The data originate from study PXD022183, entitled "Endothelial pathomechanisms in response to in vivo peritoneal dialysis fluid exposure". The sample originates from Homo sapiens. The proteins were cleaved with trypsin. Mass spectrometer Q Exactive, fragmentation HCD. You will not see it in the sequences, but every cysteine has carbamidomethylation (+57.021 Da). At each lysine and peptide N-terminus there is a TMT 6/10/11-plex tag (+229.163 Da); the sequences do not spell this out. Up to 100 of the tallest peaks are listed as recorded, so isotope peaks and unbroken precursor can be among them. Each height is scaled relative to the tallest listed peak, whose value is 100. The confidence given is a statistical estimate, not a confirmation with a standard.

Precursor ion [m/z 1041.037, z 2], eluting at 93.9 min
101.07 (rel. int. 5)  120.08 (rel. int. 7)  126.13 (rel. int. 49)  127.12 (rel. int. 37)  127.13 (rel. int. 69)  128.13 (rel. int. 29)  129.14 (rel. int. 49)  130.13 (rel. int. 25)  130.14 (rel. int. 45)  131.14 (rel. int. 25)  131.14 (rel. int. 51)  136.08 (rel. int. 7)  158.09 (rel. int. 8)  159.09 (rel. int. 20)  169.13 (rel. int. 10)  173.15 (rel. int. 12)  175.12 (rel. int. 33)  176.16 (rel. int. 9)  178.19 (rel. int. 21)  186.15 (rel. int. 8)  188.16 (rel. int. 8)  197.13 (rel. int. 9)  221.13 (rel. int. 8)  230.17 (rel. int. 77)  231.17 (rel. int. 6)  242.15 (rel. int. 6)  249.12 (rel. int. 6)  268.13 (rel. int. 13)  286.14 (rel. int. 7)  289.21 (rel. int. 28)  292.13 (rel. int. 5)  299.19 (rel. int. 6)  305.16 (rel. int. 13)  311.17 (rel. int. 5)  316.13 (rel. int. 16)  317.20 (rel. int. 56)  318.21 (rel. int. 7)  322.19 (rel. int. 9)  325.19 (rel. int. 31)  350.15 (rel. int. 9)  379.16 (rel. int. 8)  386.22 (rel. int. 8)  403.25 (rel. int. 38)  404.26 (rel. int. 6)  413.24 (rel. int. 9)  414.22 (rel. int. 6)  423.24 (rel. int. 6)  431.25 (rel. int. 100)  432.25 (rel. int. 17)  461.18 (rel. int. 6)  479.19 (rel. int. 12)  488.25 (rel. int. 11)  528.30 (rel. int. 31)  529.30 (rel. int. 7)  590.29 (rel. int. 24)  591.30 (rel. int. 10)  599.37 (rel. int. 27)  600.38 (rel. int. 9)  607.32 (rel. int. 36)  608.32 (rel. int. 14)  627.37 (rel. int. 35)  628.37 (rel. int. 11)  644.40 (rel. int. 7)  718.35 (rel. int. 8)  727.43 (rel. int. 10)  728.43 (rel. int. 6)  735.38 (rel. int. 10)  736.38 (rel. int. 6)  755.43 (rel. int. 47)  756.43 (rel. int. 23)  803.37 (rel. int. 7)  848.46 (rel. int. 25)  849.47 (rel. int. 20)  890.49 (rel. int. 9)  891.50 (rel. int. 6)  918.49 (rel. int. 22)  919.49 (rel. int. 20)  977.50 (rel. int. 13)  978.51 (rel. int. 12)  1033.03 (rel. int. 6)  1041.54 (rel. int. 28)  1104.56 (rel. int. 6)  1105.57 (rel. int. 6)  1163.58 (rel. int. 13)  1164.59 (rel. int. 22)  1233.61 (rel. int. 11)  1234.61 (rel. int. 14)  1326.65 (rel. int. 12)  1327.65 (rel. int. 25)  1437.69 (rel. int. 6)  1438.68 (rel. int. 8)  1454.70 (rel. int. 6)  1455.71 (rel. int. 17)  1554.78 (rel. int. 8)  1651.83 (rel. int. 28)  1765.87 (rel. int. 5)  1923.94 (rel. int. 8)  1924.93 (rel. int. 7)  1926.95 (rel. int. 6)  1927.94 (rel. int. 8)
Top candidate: SNPVQYWEIQPSTFR
Confidence: near certain
PTMs: only the fixed ones
Molecular formula: C93[13C]4H142N23[15N]O27
Share of listed intensity explained: 86%
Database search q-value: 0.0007
Organism: Homo sapiens
Cleavage: one end was not made by the enzyme
Residues whose order the peaks leave open: P11-S12
Peak identities:
- b2, 431.25
- intact tag, 230.17
- reporter ion, 127.13
- b1, 317.20
- reporter ion, 131.14
- reporter ion, 129.14
- reporter ion, 126.13
- b5, 755.43
- reporter ion, 130.14
- a2, 403.25
- reporter ion, 127.12
- y5, 607.32
- b4, 627.37
- y1, 175.12
- b3, 528.30
- int PVQ, 325.19
- reporter ion, 128.13
- a1, 289.21
- a4, 599.37
- reporter ion, 130.13
- reporter ion, 131.14
- y7, 848.46
- y5-NH3, 590.29
- b5 M+1, 756.43
- b6, 918.49
- y7 M+1, 849.47
- Imm-W, 159.09
- b6 M+1, 919.49
- b2 M+1, 432.25
- int WE, 316.13
- b8 M+1, 1234.61
- y5 M+1, 608.32
- y9, 1163.58
- int PST-H2O, 268.13
- y8, 977.50
- y2-NH3, 305.16
- int YWE, 479.19
- y8 M+1, 978.51
- y10, 1326.65
- b8, 1233.61
- int PVQY, 488.25
- b4 M+1, 628.37
- int PV-CO, 169.13
- y6, 735.38
- a5, 727.43
- y5-NH3 M+1, 591.30
- b2-H2O, 413.24
- y2, 322.19
- a6, 890.49
- int PV, 197.13
- a4 M+1, 600.38
- int YW, 350.15
- b11-NH3, 1554.78
- int TF-CO, 221.13
- y1-NH3, 158.09
- y6-NH3, 718.35
- int PVQYWE, 803.37
- Imm-Y, 136.08
- int PST, 286.14
- b1 M+1, 318.21
- b3 M+1, 529.30
- Imm-F, 120.08
- y11, 1454.70
- a2 M+1, 404.26
- b2-NH3, 414.22
- b7, 1104.56
- y3, 423.24
- b7 M+1, 1105.57
- y11-NH3, 1437.69
- int YWE-H2O, 461.18
- intact tag M+1, 231.17
- y6 M+1, 736.38
- int TF, 249.12
- a6 M+1, 891.50
- int IQ, 242.15
- a5 M+1, 728.43
- int NPV, 311.17
- int QY, 292.13
- Imm-Q, 101.07